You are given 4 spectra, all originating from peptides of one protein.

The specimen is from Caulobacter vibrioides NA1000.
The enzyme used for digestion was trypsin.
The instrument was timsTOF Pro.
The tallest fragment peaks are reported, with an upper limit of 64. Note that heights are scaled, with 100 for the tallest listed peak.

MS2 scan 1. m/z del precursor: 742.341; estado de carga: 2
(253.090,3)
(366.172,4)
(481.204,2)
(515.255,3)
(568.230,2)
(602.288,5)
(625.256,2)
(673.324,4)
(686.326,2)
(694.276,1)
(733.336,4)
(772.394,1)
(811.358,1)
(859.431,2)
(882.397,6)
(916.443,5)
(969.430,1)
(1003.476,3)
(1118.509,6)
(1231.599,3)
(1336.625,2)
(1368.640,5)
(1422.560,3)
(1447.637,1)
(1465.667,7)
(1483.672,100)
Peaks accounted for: 253.090: b2, 366.172: b3, 481.204: b4, 515.255: y4, 568.230: b5, 602.288: y5, 625.256: b6, 673.324: y6, 694.276: b7-H2O, 733.336: precursor-H2O++, 772.394: y7, 811.358: b8, 859.431: y8, 882.397: b9, 916.443: y9, 969.430: b10, 1003.476: y10, 1118.509: y11, 1231.599: y12, 1336.625: b13, 1368.640: y13, 1483.672: precursor
Match: DHLDSGSVASPNRE (near certain, 99%)

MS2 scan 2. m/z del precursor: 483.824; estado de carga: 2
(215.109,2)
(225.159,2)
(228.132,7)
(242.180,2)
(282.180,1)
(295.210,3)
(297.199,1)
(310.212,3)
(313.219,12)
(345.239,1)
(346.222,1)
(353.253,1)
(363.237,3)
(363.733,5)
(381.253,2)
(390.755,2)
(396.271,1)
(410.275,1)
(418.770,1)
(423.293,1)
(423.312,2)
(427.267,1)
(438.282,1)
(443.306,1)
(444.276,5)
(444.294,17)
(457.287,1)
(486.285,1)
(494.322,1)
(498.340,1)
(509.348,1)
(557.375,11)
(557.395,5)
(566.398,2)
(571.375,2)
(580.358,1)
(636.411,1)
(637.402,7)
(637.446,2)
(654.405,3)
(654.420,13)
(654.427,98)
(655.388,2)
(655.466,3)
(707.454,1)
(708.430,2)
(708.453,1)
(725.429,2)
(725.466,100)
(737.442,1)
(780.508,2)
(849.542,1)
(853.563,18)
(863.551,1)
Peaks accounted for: 225.159: b2-NH3, 282.180: API internal, 295.210: b3-H2O, 310.212: PIV internal, 313.219: b3, 363.237: y7++, 410.275: b4, 418.770: y8-NH3++, 423.293: PIVI internal, 427.267: y4-NH3, 444.294: y4, 557.375: y5, 637.402: y6-NH3, 654.427: y6, 708.430: y7-NH3, 725.466: y7, 853.563: y8
Match: LKAPIVIGR (near certain, 99%)

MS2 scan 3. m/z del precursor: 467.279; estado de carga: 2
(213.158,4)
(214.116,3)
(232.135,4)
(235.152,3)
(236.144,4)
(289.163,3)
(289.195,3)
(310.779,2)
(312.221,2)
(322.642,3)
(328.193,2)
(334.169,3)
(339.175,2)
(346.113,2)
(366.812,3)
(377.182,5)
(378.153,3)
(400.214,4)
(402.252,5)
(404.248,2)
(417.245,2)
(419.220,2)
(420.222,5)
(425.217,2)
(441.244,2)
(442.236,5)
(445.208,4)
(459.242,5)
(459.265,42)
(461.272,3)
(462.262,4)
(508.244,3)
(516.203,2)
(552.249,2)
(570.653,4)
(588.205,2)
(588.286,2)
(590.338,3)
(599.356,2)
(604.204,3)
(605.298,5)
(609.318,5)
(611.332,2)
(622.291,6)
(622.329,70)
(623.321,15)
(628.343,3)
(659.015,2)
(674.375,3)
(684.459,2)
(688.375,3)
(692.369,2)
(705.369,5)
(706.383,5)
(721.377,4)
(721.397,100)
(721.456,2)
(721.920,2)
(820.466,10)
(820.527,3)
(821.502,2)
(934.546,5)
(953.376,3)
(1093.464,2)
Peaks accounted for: 213.158: b2, 328.193: y3-NH3, 377.182: VYGG internal, 442.236: y5-NH3, 459.265: y5, 605.298: y6-NH3, 622.329: y6, 721.397: y7, 820.466: y8
Match: LVVYGGIGR (near certain, 99%)

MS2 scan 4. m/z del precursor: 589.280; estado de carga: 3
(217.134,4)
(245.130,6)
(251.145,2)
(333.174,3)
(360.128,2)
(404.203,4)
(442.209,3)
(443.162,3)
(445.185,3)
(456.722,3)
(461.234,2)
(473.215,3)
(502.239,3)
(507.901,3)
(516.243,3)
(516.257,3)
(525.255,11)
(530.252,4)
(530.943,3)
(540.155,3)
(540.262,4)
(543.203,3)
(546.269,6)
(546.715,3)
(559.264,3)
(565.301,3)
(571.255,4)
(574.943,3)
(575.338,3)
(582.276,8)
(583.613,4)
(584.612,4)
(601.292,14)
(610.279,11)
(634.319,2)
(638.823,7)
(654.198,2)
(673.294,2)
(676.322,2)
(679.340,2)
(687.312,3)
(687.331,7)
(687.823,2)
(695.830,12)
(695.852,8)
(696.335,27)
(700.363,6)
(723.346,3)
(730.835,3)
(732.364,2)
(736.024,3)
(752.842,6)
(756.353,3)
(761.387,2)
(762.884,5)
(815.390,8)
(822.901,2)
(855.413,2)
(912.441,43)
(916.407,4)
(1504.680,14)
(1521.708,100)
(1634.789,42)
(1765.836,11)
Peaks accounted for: 217.134: a2, 245.130: b2, 456.722: y8++, 473.215: LMNN internal, 516.243: y9-H2O++, 525.255: y9++, 530.252: y4, 583.613: precursor-NH3+++, 601.292: y5, 610.279: b11-NH3++, 638.823: y11++, 687.331: y12-NH3++, 695.830: y12++, 700.363: y6, 752.842: b13-NH3++, 815.390: y7, 912.441: y8, 1504.680: b13-NH3, 1521.708: b13, 1634.789: y14, 1765.836: precursor
Match: MLMNNLHPDVAERPE (near certain, 99%)

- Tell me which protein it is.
  Urocanate hydratase (hutU, B8H2R9).

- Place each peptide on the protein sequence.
  MLMNNLHPDVAERPE (31-45), LVVYGGIGR (47-55), LKAPIVIGR (432-440), DHLDSGSVASPNRE (441-454).

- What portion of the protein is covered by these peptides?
  Sequence coverage is 8% (47 of 554 residues).